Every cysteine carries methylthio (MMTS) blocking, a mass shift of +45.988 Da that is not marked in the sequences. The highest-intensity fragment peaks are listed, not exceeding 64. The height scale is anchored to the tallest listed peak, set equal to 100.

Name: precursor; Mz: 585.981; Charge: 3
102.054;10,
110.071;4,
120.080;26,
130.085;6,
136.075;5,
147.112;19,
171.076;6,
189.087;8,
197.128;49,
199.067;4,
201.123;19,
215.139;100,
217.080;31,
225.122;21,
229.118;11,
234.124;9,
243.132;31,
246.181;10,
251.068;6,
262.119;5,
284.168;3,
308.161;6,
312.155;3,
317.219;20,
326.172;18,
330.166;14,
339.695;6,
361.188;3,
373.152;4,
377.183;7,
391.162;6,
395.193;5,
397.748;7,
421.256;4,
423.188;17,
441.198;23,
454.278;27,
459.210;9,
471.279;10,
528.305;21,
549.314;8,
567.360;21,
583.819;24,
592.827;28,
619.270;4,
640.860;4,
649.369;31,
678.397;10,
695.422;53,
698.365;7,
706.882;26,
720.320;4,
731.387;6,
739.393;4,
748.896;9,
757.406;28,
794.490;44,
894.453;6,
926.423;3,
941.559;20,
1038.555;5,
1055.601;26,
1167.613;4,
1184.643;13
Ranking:
#1 ELTDLENFVQLHAVK - 99%
Modifications: none
Formula: C79H126N20O25
Intensity explained: 84%
Backbone bonds with an ion: 13 of 14
Measured neutral mass: 1754.921 Da
Residues whose order the peaks leave open: E1-L2
Annotated peaks:
mz,ion
147.112,y1
246.181,y2
317.219,y3
454.278,y4
567.360,y5
695.422,y6
794.490,y7
397.748,y7(2+)
941.559,y8
471.279,y8(2+)
1055.601,y9
528.305,y9(2+)
1184.643,y10
592.827,y10(2+)
649.369,y11(2+)
706.882,y12(2+)
757.406,y13(2+)
243.132,b2
459.210,b4
130.085,y1-NH3
678.397,y6-NH3
1167.613,y10-NH3
583.819,y10-H2O(2+)
640.860,y11-NH3(2+)
698.365,y12-NH3(2+)
748.896,y13-NH3(2+)
225.122,b2-H2O
326.172,b3-H2O
441.198,b4-H2O
102.054,a1
215.139,a2
189.087,internal TD-CO
201.123,internal DL-CO
217.080,internal TD
229.118,internal DL
234.124,internal NF-CO
262.119,internal NF
312.155,internal LTD-H2O
330.166,internal LTD
361.188,internal NFV
373.152,internal ENF-H2O
391.162,internal ENF
421.256,internal LHAV
110.071,immonium H
120.080,immonium F

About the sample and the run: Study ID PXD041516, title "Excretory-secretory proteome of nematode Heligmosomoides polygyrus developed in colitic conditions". Sample origin: Heligmosomoides polygyrus bakeri. Sample conditions: material: excretory-secretory products; time: L4 stage (6 days post infection). Proteolysis was carried out with trypsin. Instrument of acquisition: LTQ Orbitrap Elite.